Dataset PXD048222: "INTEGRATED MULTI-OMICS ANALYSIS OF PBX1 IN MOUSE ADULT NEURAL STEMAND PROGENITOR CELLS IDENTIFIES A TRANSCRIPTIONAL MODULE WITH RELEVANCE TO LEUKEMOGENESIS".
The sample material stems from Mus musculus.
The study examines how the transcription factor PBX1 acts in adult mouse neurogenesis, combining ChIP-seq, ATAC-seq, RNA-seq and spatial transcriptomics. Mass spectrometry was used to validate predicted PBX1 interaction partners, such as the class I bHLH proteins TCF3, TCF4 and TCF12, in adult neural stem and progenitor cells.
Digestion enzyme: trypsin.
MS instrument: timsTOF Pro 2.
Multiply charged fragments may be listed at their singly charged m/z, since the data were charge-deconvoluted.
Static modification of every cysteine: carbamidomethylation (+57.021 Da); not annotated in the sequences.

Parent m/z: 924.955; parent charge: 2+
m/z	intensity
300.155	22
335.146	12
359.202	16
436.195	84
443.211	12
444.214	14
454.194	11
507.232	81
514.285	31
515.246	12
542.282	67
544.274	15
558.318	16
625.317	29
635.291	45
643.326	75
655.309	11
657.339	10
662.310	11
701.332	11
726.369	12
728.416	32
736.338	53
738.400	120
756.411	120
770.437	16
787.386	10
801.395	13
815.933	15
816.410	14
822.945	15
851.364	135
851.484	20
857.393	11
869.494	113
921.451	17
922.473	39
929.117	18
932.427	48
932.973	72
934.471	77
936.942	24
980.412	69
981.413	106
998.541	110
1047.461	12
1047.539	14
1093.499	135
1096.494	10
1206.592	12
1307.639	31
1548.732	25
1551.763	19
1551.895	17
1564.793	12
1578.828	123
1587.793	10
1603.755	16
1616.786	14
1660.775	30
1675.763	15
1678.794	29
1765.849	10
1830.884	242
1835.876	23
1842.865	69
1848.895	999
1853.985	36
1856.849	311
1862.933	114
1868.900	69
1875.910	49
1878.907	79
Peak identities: y_2 +CR (335.146); y_3 +T (436.195); y_4 +A (507.232); y_5 +Q (635.291); y_6 +T (736.338); y_7 +D (851.364); y_8 +E (980.412); y_9 +L (1093.499); y_14 (1678.794); b_3 +VAE (300.155); b_5 +LE (542.282); b_6 +T (643.326); b_7 +L (756.411); b_8 +L (869.494); b_9 +E (998.541); y_14-H2O (1660.775); b_6-H2O (625.317); b_7-H2O (738.400); b_8-H2O (851.484); a_5 (514.285); a_7 (728.416); p (1848.895); internal-AELE (443.211)
ID: VAELETLLEDTQATCR [99%]
Modifications: only the fixed ones
Explained intensity: 55%
Bond coverage: 12 of 15
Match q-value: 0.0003
Protein: Centrosomal protein of 85 kDa (Cep85, Q8BMK0)
Residues: 512-527
Protein's organism: Mus musculus
Neutral mass: 1847.895 Da